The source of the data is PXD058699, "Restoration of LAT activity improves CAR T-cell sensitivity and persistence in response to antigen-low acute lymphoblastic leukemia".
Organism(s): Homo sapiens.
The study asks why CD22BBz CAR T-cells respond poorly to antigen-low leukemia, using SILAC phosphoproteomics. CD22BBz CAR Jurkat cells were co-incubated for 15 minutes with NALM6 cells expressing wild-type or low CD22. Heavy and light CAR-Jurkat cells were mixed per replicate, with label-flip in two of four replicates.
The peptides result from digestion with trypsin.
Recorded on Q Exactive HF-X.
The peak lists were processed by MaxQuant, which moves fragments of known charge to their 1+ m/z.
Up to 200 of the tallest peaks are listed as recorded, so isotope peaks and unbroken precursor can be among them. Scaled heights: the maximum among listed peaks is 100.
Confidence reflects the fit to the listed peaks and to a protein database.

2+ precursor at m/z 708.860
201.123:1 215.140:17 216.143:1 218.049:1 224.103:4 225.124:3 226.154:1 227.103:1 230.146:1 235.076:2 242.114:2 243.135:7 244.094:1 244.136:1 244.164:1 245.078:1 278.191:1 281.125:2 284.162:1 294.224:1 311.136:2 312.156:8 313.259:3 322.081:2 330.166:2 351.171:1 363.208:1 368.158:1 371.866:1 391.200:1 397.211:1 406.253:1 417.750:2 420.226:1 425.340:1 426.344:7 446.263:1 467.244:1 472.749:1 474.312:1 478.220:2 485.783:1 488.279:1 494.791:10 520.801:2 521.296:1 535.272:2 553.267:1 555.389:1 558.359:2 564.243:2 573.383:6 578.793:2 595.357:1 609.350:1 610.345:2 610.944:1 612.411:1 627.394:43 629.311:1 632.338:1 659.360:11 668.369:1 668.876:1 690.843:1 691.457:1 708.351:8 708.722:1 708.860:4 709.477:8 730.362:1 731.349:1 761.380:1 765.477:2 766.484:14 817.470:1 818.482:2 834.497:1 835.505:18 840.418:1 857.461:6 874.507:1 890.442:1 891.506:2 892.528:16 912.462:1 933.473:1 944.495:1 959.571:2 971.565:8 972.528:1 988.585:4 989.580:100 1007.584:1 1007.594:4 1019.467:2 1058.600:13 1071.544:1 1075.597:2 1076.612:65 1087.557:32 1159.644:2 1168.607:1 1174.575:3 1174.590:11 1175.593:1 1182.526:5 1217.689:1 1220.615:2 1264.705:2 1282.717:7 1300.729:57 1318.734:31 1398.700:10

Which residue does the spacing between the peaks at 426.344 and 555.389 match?
Observed 129.045, residue mass 129.043, matched to glutamate (E).

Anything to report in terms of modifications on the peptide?
Yes, as follows: phosphorylation on S6, a heavy SILAC label on R12 and a SILAC label on K13.

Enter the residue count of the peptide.
13 amino acid residues.

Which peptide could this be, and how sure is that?
EISPGS[Phospho]GPGEIR[Label:13C(6)]K[Label:2H(4)] - 0.99

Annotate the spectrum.
313.259,y2
426.344,y3
555.389,y4
612.411,y5
766.484,y7
467.244,y8²⁺
1087.557,y10
1174.590,y11
243.135,b2
330.166,b3
691.457,y6-H2O
835.505,y8-H3PO4
892.528,y9-H3PO4
989.580,y10-H3PO4
535.272,y10-H2O²⁺
1076.612,y11-H3PO4
578.793,y11-H2O²⁺
595.357,y12-H3PO4²⁺
225.124,b2-H2O
312.156,b3-H2O
553.267,b6-H3PO4
1168.607,b12-H3PO4
215.140,a2
708.860,parent²⁺
201.123,int(IS)
224.103,int(SPG-H2O)
242.114,int(SPG)
322.081,int(PGS[Phospho])
397.211,int(PGEI)
216.143,a2 iso1
244.136,b2 iso1
1175.593,y11 iso1